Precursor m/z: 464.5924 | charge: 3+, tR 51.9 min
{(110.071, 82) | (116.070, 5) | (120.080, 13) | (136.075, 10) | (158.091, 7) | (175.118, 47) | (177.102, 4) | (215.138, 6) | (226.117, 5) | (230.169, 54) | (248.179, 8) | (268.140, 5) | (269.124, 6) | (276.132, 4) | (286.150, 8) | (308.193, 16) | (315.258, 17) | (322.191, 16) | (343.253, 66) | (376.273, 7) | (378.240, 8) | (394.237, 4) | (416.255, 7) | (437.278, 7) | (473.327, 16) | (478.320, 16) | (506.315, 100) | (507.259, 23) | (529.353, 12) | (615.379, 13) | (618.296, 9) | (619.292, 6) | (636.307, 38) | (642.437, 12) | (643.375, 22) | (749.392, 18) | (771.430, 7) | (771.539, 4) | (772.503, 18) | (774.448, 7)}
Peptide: (tmt)-LYHLEGFQR (firm)
Mods: a TMT 6/10/11-plex tag on the N-terminus
Molecular formula: C62[13C]4H99N16[15N]O16
Mass error: -0.5 ppm
Explained intensity: 74%
Cleavages seen: 5 of 8
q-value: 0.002
Neutral mass: 1390.755 Da
Identified fragments: {"Imm-H": 110.07, "Imm-F": 120.08, "Imm-Y": 136.08, "y1-17": 158.09, "y1": 175.12, "tag ion": 230.17, "internal FQ": 276.13, "y2-17": 286.15, "a1": 315.26, "b3^2": 322.19, "b1": 343.25, "a2": 478.32, "b2": 506.32, "a3": 615.38, "y5-18": 618.30, "y5": 636.31, "b3": 643.38, "y6": 749.39}

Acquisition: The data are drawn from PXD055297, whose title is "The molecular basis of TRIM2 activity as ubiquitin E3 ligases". Organisms in this study: Homo sapiens and Mus musculus. Conditions of this sample: method: TMT isobaric labelling, high pH reversed-phase fractionation, nanoLC-MS/MS DDA; fraction: fraction 3. Digestion was done with trypsin. Frag. method: HCD.